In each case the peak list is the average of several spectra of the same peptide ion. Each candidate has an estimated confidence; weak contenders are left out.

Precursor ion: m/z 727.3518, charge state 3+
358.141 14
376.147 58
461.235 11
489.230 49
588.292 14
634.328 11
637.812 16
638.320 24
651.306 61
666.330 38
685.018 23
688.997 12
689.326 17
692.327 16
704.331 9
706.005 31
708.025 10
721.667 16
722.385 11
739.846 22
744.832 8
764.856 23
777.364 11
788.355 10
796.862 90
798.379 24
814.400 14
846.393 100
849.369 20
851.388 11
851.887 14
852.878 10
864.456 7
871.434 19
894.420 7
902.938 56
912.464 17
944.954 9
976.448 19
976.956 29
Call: DLM[Oxidation]IVNM[Oxidation]GPQHPSM[Oxidation]HGVLR (90%)
Modifications: oxidation on M3, oxidation on M7 and oxidation on M14; Chemical formula: C91H150N28O28S3; Calculated monoisotopic mass: 2179.0337 Da; Share of listed intensity explained: 84%; Backbone bonds with an ion: 9 of 18; From protein: NAD(P)H-quinone oxidoreductase subunit H, chloroplastic (ndhH, P25709); Location: 9-27; Residues the ladder does not order: P9-H11, P12-R19
Identified fragments:
mz,ion
358.141,b3-H2O+
376.147,b3+
461.235,a4+
489.230,b4+
588.292,b5+
634.328,y12-CH4SO++
637.812,y11++
638.320,y11++ isotope
651.306,y17+++
666.330,y12++
688.997,y18+++
689.326,y18+++ isotope
706.005,precursor-CH4SO+++
721.667,precursor-NH3+++
739.846,y13++
764.856,y14-CH4SO++
788.355,y14-NH3++
796.862,y14++
798.379,y7-NH3+
814.400,y15-CH4SO++
846.393,y15++
849.369,b7+
894.420,y16-NH3++
902.938,y16++
912.464,y8+
976.448,y17++
976.956,y17++ isotope

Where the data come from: The biological material was derived from Zea mays. The technique used to fragment the peptides was CID.